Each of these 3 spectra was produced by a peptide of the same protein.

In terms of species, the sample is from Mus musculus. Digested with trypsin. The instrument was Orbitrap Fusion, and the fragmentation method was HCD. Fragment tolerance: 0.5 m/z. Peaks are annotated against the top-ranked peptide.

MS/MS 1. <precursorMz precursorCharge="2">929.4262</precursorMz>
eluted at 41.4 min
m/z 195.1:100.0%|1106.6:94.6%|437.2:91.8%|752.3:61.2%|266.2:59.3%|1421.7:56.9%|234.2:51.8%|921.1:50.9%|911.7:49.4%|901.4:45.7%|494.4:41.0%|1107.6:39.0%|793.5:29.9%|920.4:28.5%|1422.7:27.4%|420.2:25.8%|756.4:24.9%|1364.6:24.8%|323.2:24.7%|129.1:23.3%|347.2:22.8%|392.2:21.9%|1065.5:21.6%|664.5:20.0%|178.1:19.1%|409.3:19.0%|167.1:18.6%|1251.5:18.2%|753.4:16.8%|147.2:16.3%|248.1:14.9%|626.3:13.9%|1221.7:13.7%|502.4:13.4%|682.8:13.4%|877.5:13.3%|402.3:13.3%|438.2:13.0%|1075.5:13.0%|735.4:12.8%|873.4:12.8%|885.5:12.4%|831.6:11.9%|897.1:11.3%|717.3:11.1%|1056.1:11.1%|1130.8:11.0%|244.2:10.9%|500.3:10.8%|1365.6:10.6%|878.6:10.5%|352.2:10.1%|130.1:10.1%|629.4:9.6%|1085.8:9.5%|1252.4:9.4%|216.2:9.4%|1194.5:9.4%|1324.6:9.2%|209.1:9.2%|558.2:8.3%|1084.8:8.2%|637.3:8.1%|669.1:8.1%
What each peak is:
y(1)	147.2
y(2)	234.2
y(3)	347.2
y(4)	494.4
y(6)	664.5
y(7)	793.5
y(10)	1106.6
y(11)	1221.7
y(12)	1324.6
y(13)	1421.7
y(17)++	901.4
b(2)	195.1
b(3)	266.2
b(4)	323.2
b(5)	437.2
b(7)	637.3
b(8)	752.3
b(11)	1065.5
b(12)	1194.5
b(13)	1251.5
b(13)++	626.3
b(14)	1364.6
b(14)++	682.8
b(15)++	756.4
y(1)-H2O	129.1
y(2)-H2O	216.2
b(3)-H2O	248.1
b(5)-NH3	420.2
b(8)-NH3	735.4
a(2)	167.1
a(5)	409.3
precursor-H2O++	920.4
b(5) iso1	438.2
b(8) iso1	753.4
y(10) iso1	1107.6
b(13) iso1	1252.4
b(14) iso1	1365.6
y(13) iso1	1422.7
Leading candidate: GHAGNPCDPTDEGIFISK
Reliability: 99%
Alternative assignments: nothing close

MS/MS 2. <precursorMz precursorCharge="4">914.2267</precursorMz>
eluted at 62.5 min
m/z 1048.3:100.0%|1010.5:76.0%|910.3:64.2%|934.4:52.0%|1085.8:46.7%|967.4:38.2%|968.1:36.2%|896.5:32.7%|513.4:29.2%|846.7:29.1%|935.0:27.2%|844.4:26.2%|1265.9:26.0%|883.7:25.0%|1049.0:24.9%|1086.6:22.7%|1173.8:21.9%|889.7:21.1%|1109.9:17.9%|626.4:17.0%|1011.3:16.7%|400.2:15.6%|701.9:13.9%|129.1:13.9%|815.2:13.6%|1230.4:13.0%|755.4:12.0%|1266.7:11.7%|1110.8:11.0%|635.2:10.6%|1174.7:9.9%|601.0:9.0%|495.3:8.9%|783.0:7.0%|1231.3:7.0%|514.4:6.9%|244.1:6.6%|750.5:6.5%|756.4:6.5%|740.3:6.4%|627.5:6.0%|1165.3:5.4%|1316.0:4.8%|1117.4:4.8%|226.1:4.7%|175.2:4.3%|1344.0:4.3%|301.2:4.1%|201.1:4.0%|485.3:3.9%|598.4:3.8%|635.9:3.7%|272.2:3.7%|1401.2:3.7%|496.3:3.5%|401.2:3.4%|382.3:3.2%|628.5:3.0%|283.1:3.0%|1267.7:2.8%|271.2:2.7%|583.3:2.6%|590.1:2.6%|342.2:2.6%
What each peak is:
y(1)	175.2
y(12)++	601.0
y(15)++	750.5
y(16)++	815.2
y(17)++	883.7
y(18)+++	635.2
y(20)+++	701.9
y(21)++	1109.9
y(21)+++	740.3
y(22)++	1173.8
y(22)+++	783.0
y(23)++	1230.4
y(24)++	1265.9
y(24)+++	844.4
y(26)++	1344.0
y(26)+++	896.5
y(27)+++	934.4
y(28)+++	967.4
y(29)+++	1010.5
y(30)+++	1048.3
y(31)+++	1085.8
b(3)	272.2
b(4)	400.2
b(6)	626.4
b(7)	755.4
b(4)-H2O	382.3
b(5)-H2O	495.3
a(2)	129.1
a(3)	244.1
b(5) or b(10)++	513.4
b(4) iso1	401.2
b(6) iso1	627.5
b(7) iso1	756.4
Leading candidate: VGDKLLEVNGVALQDAEHHEAVEALRGAGAAVQMR
Reliability: 99%
Alternative assignments: nothing close

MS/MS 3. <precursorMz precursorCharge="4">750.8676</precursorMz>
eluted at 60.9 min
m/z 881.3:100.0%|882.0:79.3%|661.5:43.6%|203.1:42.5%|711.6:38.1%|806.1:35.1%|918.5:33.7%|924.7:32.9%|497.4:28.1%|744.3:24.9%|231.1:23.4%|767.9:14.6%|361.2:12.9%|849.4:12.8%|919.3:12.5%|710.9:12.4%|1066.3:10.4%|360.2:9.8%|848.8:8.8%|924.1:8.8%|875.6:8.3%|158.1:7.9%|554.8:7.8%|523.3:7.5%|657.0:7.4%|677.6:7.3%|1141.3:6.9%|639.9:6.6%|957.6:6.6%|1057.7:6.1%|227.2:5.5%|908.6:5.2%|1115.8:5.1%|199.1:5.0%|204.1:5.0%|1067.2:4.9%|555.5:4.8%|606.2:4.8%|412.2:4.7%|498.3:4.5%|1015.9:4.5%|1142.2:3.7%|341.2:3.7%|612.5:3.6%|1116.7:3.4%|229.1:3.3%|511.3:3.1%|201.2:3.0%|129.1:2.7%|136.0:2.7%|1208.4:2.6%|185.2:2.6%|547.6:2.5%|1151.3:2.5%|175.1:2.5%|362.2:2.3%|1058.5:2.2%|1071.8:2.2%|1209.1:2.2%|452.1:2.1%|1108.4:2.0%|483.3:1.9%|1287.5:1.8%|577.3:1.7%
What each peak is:
y(1)	175.1
y(2)	361.2
y(7)++	497.4
y(8)	1108.4
y(8)++	554.8
y(9)++	612.5
y(14)++	908.6
y(16)++	1015.9
y(17)++	1066.3
y(18)++	1115.8
y(18)+++	744.3
y(19)++	1151.3
y(20)++	1208.4
y(20)+++	806.1
y(21)+++	848.8
y(23)+++	924.1
b(2)	231.1
b(3)	360.2
y(1)-NH3	158.1
a(2)	203.1
imm. Y	136.0
y(2) iso1	362.2
Leading candidate: MVEPENAVTITPLRPEDDYSPREWR
Reliability: 99%
Alternative assignments: nothing close

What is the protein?
Protein scribble homolog (Scrib, Q80U72).